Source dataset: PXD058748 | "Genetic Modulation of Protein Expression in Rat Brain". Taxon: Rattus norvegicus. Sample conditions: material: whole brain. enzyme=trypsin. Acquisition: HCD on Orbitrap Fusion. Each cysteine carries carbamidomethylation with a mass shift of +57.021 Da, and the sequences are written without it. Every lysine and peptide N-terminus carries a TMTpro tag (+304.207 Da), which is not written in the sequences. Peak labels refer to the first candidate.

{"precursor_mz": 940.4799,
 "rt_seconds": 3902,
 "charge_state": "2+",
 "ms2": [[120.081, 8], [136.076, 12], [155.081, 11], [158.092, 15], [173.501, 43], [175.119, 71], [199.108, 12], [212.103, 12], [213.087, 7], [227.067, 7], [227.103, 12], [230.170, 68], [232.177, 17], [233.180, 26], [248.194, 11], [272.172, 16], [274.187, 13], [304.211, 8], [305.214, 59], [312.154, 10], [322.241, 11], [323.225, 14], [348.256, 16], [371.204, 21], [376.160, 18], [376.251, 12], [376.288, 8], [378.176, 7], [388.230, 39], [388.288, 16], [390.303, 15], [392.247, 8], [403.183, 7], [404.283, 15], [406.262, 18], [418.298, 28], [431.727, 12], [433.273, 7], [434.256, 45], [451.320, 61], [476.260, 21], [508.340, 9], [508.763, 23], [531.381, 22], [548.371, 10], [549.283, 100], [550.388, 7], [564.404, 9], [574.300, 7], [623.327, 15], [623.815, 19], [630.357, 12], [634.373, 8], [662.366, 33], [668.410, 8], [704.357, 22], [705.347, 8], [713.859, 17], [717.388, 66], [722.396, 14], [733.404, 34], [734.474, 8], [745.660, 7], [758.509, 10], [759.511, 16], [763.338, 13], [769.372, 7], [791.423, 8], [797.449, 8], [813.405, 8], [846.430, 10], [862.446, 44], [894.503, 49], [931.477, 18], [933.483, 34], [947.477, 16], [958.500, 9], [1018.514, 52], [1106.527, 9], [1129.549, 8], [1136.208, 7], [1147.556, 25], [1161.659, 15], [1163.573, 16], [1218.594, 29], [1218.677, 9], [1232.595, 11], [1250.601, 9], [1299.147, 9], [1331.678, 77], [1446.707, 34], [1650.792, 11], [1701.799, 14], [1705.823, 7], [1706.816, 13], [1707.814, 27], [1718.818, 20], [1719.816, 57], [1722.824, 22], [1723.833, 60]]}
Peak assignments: 158.092 (y1-NH3+), 175.119 (y1+), 274.187 (y2+), 305.214 (whole tag), 371.204 (y3-NH3+), 388.230 (y3+), 406.262 (a1+), 434.256 (b1+), 549.283 (b2+), 630.357 (y5+), 634.373 (a3+), 662.366 (b3+), 717.388 (y6+), 733.404 (b4+), 846.430 (y7+), 862.446 (b5+), 931.477 (parent-H2O++), 933.483 (b6+), 947.477 (y8+), 1018.514 (y9+), 1129.549 (y10-H2O+), 1147.556 (y10+), 1163.573 (b8+), 1218.594 (y11+), 1232.595 (b9-H2O+), 1250.601 (b9+), 1331.678 (y12+), 1446.707 (y13+)
Ranking:
1. EDLAEATESLENVR | 99%
Formula: C72[13C]7H131N19[15N]2O31
Theoretical neutral mass: 1878.9495 Da
Precursor error: -2.3 ppm
Matched intensity: 44%
Cleavages seen: 12 of 13
Measured neutral mass: 1878.945 Da